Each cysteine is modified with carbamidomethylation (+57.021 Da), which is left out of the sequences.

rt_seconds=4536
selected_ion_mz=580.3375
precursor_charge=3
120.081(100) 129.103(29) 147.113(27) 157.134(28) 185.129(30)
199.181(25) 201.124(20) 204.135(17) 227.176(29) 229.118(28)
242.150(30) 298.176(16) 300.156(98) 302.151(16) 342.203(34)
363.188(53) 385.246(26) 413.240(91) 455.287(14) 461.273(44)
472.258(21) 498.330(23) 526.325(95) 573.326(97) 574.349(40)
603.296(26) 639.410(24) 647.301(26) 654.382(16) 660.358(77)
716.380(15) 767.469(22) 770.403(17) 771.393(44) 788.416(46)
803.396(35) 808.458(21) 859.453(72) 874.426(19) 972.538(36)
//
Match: IADLLIQLAQSPLSEK
Posterior probability: 99%
Next best: none close
Calculated monoisotopic mass: 1737.9877 Da
Error: +1.7 ppm
Explained intensity: 74%
Bonds covered: 12 of 15
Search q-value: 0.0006
Observed mass: 1737.991 Da
Residues whose order the peaks leave open: I1-A2, P12-L13, S14-E15
Fragment ions:
ion	m/z
b3	300.156
y5	573.326
b5	526.325
b4	413.240
y6	660.358
y8	859.453
y3	363.188
y7	788.416
y7-NH3	771.393
y9	972.538
DLL internal	342.203
IQ internal	242.150
b2	185.129
y1-H2O	129.103
LL internal	227.176
a2	157.134
DL internal	229.118
y1	147.113
a4	385.246
LL-CO internal	199.181
b6	639.410
a5	498.330
b7	767.469
LS internal	201.124
y7-H2O	770.403
SPL internal	298.176
DLLI internal	455.287

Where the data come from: The digest was prepared with trypsin. Fragmentation by HCD.